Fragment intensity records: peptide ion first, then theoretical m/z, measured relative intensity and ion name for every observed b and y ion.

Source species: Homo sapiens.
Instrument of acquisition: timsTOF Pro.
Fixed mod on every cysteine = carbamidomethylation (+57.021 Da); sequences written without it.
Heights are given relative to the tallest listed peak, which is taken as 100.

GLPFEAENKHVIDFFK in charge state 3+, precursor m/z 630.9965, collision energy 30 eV
m=147.113 i=88 "y1+" | m=294.181 i=11 "y2+" | m=441.250 i=92 "y3+" | m=453.248 i=53 "y7++" | m=556.277 i=31 "y4+" |
m=562.280 i=11 "b10++" | m=574.317 i=65 "y9++" | m=615.314 i=100 "b6+" | m=638.838 i=64 "y10++" | m=669.361 i=54 "y5+" |
m=674.356 i=24 "y11++" | m=738.878 i=58 "y12++" | m=768.429 i=10 "y6+" | m=812.412 i=71 "y13++" | m=860.938 i=56 "y14++" |
m=905.488 i=39 "y7+" | m=1033.583 i=10 "y8+" | m=1147.626 i=21 "y9+" | m=1347.706 i=40 "y11+"

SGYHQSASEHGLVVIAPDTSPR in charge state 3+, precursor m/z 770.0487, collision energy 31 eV
m=445.183 i=16 "b4+" | m=460.251 i=30 "y4+" | m=542.726 i=58 "b10++" | m=571.237 i=82 "b11++" | m=573.242 i=42 "b5+" |
m=575.278 i=30 "y5+" | m=627.779 i=100 "b12++" | m=672.331 i=51 "y6+" | m=677.313 i=69 "b13++" | m=726.847 i=56 "b14++" |
m=743.368 i=41 "y7+" | m=783.389 i=32 "b15++" | m=818.908 i=17 "b16++" | m=856.452 i=47 "y8+" | m=924.947 i=40 "b18++" |
m=932.482 i=30 "y18++" | m=947.385 i=19 "b9+" | m=955.521 i=31 "y9+" | m=1001.011 i=43 "y19++" | m=1054.589 i=35 "y10+" |
m=1084.444 i=41 "b10+" | m=1224.695 i=39 "y12+" | m=1254.550 i=19 "b12+" | m=1452.687 i=31 "b14+"

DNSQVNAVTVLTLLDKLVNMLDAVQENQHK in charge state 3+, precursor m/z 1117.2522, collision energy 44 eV
m=445.168 i=95 "b4+" | m=526.273 i=45 "y4+" | m=544.236 i=100 "b5+" | m=656.819 i=38 "y11++" | m=658.279 i=58 "b6+" |
m=713.841 i=72 "y12++" | m=729.316 i=86 "b7+" | m=783.374 i=31 "y6+" | m=828.385 i=70 "b8+" | m=882.443 i=78 "y7+" |
m=941.478 i=28 "y16++" | m=953.480 i=30 "y8+" | m=1019.563 i=48 "b19++" | m=1028.501 i=75 "b10+" | m=1068.507 i=67 "y9+" |
m=1085.083 i=64 "b20++" | m=1105.086 i=16 "y19++" | m=1141.585 i=72 "b11+" | m=1141.625 i=55 "b21++" | m=1181.591 i=55 "y10+" |
m=1261.686 i=75 "y22++" | m=1311.220 i=52 "y23++" | m=1348.220 i=48 "b25++" | m=1403.760 i=16 "y25++" | m=1426.674 i=30 "y12+" |
m=1453.294 i=95 "y26++" | m=1638.827 i=36 "y14+"

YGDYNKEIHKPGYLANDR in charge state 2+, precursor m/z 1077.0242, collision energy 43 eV
m=870.363 i=66 "b7+" | m=905.448 i=27 "y8+" | m=983.447 i=100 "b8+" | m=1033.542 i=99 "y9+" | m=1170.601 i=77 "y10+"

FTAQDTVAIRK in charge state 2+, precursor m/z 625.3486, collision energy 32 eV
m=487.335 i=90 "y4+" | m=563.246 i=15 "b5+" | m=586.404 i=100 "y5+" | m=664.294 i=17 "b6+" | m=687.451 i=64 "y6+" |
m=802.478 i=46 "y7+" | m=1001.574 i=31 "y9+" | m=1102.621 i=63 "y10+"

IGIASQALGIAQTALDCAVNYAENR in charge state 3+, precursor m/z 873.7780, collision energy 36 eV
m=284.197 i=60 "b3+" | m=289.162 i=48 "y2+" | m=355.234 i=73 "b4+" | m=383.678 i=41 "y6++" | m=418.204 i=23 "y3+" |
m=489.242 i=80 "y4+" | m=548.746 i=48 "y9++" | m=570.325 i=25 "b6+" | m=606.259 i=29 "y10++" | m=641.362 i=51 "b7+" |
m=652.305 i=61 "y5+" | m=662.801 i=50 "y11++" | m=748.844 i=62 "y13++" | m=754.446 i=42 "b8+" | m=766.348 i=100 "y6+" |
m=811.467 i=31 "b9+" | m=848.391 i=26 "y15++" | m=865.416 i=62 "y7+" | m=924.551 i=40 "b10+" | m=936.453 i=44 "y8+" |
m=989.986 i=78 "y18++" | m=995.588 i=22 "b11+" | m=1025.505 i=63 "y19++" | m=1096.484 i=55 "y9+" | m=1123.647 i=23 "b12+" |
m=1133.050 i=9 "y21++" | m=1211.511 i=12 "y10+" | m=1224.695 i=9 "b13+" | m=1295.732 i=24 "b14+" | m=1324.595 i=9 "y11+" |
m=1395.632 i=22 "y12+" | m=1496.680 i=31 "y13+" | m=1523.843 i=10 "b16+" | m=1695.776 i=20 "y15+"

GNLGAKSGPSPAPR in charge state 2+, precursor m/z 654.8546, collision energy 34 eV
m=285.156 i=89 "b3+" | m=342.177 i=59 "b4+" | m=413.214 i=100 "b5+" | m=440.262 i=52 "y4+" | m=896.495 i=92 "y9+" |
m=967.532 i=56 "y10+" | m=1134.590 i=17 "b13+"

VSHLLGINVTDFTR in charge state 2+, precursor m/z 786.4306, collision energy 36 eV
m=276.167 i=4 "y2+" | m=324.167 i=58 "b3+" | m=423.235 i=47 "y3+" | m=437.251 i=43 "b4+" | m=538.262 i=17 "y4+" |
m=550.335 i=100 "b5+" | m=607.356 i=46 "b6+" | m=639.310 i=25 "y5+" | m=720.440 i=34 "b7+" | m=738.378 i=12 "y6+" |
m=852.421 i=17 "y7+" | m=933.552 i=12 "b9+" | m=965.505 i=28 "y8+" | m=1022.527 i=55 "y9+" | m=1034.599 i=15 "b10+" |
m=1135.611 i=30 "y10+" | m=1149.626 i=10 "b11+" | m=1248.695 i=18 "y11+" | m=1296.695 i=9 "b12+" | m=1472.786 i=16 "y13+"

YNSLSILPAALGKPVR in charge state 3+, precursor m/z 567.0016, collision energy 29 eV
m=278.114 i=57 "b2+" | m=365.146 i=20 "b3+" | m=371.240 i=79 "y3+" | m=406.261 i=44 "y8++" | m=454.787 i=55 "y9++" |
m=499.335 i=52 "y4+" | m=511.329 i=72 "y10++" | m=556.357 i=78 "y5+" | m=565.262 i=55 "b5+" | m=567.872 i=35 "y11++" |
m=611.388 i=100 "y12++" | m=667.930 i=46 "y13++" | m=669.441 i=26 "y6+" | m=678.346 i=27 "b6+" | m=740.478 i=57 "y7+" |
m=811.515 i=45 "y8+" | m=908.568 i=73 "y9+" | m=1021.652 i=59 "y10+" | m=1221.768 i=61 "y12+"

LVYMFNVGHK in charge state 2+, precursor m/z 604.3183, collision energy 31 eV
m=341.193 i=23 "y3+" | m=507.264 i=62 "b4+" | m=554.305 i=100 "y5+" | m=654.332 i=54 "b5+" | m=701.373 i=75 "y6+" |
m=832.413 i=19 "y7+" | m=995.477 i=54 "y8+"